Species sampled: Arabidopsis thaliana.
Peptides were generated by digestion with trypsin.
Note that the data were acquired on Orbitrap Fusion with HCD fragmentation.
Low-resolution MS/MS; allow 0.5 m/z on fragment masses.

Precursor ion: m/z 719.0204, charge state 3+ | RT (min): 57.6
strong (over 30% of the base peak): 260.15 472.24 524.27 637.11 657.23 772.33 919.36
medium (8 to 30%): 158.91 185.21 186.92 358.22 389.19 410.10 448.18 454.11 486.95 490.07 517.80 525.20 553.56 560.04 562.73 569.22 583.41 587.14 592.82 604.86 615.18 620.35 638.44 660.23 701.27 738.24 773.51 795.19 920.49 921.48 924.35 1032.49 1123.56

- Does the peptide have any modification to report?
  Negative.

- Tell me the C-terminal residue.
  K, that is, lysine.

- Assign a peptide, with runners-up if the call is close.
  1. HSNANITGEQALFDGQPDLK - 99%

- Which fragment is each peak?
    260.15 y2+
  358.22 y3-NH3+
  410.10 b4+
  472.24 y4+
  517.80 b10-H2O++
  524.27 b5+
  562.73 b11++
  637.11 b6+
  657.23 y6+
  738.24 b7+
  772.33 y7+
  773.51 y7+ 13C
  795.19 b8+
  919.36 y8+
  920.49 y8+ 13C
  924.35 b9+
  1032.49 y9+
  1123.56 b11+

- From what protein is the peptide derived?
  Transcription factor SPATULA (SPT, Q9FUA4), residues 350 to 369 (other genes whose proteins hold it: 3).

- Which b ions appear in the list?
  b4, b5, b6, b7, b8, b9 and b11.

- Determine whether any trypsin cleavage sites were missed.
  It has none.

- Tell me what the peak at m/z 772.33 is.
  The annotation at m/z 772.33 is y7+, which stands for the last 7 residues (DGQPDLK), charge 1+.